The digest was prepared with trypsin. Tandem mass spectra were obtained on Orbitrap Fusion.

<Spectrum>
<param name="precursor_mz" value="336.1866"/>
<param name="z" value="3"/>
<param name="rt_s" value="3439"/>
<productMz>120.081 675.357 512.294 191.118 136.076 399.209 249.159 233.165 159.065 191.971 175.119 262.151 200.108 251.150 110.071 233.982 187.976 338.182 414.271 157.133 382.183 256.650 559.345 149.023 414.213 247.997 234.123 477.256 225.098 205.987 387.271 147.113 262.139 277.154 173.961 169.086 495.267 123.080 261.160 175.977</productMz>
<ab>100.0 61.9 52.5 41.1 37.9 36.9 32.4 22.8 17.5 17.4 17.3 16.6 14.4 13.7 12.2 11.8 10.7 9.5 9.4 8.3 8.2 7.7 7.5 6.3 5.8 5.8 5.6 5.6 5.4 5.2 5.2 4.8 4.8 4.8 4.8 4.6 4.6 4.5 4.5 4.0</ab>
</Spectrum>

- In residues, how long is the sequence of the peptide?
  Residues: 8.

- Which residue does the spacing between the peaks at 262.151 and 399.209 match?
  The match is histidine (H): gap 137.058, residue mass 137.059.

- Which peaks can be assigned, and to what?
  110.071 is Imm-H; 120.081 is Imm-F; 136.076 is Imm-Y; 175.119 is y1; 191.118 is a2; 200.108 is y3(2+); 225.098 is int HS; 233.165 is int FI-28; 249.159 is int IY-28; 251.150 is int LH; 256.650 is y4(2+); 261.160 is int FI; 262.151 is y2; 277.154 is int IY; 338.182 is y5(2+); 382.183 is y3-17; 399.209 is y3; 414.213 is int YLH; 512.294 is y4; 675.357 is y5

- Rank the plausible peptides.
  AFIYLHSR, probability 99%

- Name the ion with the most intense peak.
  The annotation at m/z 120.081 is Imm-F, which stands for the immonium ion of phenylalanine.

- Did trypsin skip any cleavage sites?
  Missed sites: 0.

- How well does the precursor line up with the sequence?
  Theory gives m/z 336.1871; the error is then -1.6 ppm.

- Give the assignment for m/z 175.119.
  m/z 175.119 represents y1, namely the last residue (R), charge 1+.